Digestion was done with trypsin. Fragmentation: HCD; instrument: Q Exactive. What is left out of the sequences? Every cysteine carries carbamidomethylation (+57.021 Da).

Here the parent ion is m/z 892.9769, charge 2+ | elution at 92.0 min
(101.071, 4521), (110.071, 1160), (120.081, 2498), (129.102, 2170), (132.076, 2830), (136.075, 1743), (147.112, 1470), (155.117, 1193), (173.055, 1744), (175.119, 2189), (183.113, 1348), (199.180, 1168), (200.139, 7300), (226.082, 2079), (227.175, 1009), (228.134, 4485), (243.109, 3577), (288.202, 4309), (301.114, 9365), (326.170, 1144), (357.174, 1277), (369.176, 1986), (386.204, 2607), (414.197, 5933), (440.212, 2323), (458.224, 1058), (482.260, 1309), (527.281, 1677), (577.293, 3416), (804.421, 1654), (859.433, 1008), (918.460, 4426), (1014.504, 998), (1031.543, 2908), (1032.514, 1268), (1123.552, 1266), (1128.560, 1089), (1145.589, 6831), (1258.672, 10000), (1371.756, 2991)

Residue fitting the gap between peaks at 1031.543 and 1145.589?
Here the gap is 114.046, a match for asparagine (N) with its residue mass of 114.043.

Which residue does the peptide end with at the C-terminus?
Leucine or isoleucine, symbol L/I.

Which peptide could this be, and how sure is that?
GDQLILNLNNISSDRI
Probability correct: 0.99
Other candidates: none in contention

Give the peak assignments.
101.071 = immonium Q; 173.055 = b2+; 199.180 = internal LI-CO; 200.139 = internal LN-CO; 227.175 = internal LI; 228.134 = internal LN; 288.202 = y2+; 301.114 = b3+; 357.174 = internal DQL; 386.204 = y3-NH3+; 414.197 = b4+; 527.281 = b5+; 577.293 = y5+; 804.421 = y7+; 918.460 = y8+; 1031.543 = y9+; 1128.560 = y10-NH3+; 1145.589 = y10+; 1258.672 = y11+; 1371.756 = y12+

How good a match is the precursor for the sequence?
The deviation from the calculated m/z of 892.9787 is -2.0 ppm.

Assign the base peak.
Ion y11+ is the peak at m/z 1258.672: the last 11 residues (LNLNNISSDRI), charge 1+.

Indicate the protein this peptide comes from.
BPI fold-containing family B member 1 (BPIFB1, Q8TDL5, Homo sapiens), residues 392 to 407.

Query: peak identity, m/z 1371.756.
The peak at m/z 1371.756 is assigned to y12+, which represents the last 12 residues (ILNLNNISSDRI), charge 1+.